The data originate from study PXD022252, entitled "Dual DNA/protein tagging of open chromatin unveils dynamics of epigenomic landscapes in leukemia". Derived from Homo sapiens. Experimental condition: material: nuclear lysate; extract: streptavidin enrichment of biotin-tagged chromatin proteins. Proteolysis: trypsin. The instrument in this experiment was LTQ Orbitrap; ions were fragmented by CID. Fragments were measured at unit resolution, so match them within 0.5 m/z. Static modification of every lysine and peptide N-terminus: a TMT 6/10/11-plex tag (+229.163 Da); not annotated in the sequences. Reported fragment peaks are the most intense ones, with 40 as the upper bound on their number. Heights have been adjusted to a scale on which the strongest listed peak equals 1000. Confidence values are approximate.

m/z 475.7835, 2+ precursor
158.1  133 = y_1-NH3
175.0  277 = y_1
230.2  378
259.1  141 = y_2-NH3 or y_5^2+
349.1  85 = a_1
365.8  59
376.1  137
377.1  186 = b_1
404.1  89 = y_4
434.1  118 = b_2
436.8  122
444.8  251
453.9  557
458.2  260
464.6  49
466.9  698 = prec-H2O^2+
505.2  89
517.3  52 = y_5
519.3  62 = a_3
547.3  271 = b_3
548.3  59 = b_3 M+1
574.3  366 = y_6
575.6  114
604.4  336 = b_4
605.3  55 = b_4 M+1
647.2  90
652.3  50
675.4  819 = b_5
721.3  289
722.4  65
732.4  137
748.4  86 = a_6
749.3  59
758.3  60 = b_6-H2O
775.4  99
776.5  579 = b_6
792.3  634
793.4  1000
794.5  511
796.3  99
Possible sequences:
- FGLGATR (confidence 99%)
Modified residues: only the fixed ones | Elemental formula: C40[13C]4H72N11[15N]O11 | Monoisotopic mass: 949.5548 Da | Error: -2.5 ppm | Matched intensity: 47% | Bond coverage: 6 of 6 | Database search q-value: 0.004 | Precursor neutral mass: 949.552 Da | Order not fixed by the main ion series: none